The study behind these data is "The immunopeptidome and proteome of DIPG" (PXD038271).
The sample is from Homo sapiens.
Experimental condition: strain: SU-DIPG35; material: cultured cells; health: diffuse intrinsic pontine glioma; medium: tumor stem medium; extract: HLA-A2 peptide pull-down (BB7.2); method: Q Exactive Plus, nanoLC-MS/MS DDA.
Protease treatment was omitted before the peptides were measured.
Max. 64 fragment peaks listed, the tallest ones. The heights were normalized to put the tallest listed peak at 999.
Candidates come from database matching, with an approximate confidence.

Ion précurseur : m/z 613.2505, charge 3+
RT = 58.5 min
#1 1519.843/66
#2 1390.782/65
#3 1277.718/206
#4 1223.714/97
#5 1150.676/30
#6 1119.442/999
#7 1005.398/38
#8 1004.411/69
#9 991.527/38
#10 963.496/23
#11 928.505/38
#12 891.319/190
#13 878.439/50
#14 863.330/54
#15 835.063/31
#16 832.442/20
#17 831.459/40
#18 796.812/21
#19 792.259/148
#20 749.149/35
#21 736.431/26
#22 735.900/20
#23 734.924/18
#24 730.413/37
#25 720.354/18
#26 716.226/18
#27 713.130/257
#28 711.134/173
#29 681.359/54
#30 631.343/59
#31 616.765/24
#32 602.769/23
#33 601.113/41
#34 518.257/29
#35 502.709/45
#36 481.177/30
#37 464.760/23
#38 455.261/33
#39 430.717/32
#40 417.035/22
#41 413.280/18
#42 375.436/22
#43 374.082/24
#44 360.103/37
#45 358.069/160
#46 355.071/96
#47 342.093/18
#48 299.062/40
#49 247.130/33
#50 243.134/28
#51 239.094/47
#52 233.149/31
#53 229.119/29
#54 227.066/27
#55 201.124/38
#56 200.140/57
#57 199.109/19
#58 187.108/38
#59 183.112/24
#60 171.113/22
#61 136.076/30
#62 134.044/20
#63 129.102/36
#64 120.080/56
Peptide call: HDGHDDDVIDIEDDLD (confidence 90%)
PTMs: none
Bonds covered: 7 of 15
From protein: Calnexin (CANX, P27824)
Protein positions: 21-36
Precursor neutral mass: 1836.730 Da
Order not fixed by the main ion series: H1-D7, E12-D14
Marked peaks: y1 = 134.04, y2 = 247.13, b7 = 792.26, b8 = 891.32, b9 = 1004.41, b9++ = 502.71, b10 = 1119.44, b11++ = 616.77, y2-H2O = 229.12, a8 = 863.33, internal EDD-H2O = 342.09, internal EDD = 360.10
Another precursor seems to contribute: AGKHVPRAVFVDLEPTVIDEVR [z=4] - y4 = 518.26, y5 = 631.34, y6 = 730.41, y7 = 831.46, b12 = 1277.72, b14 = 1519.84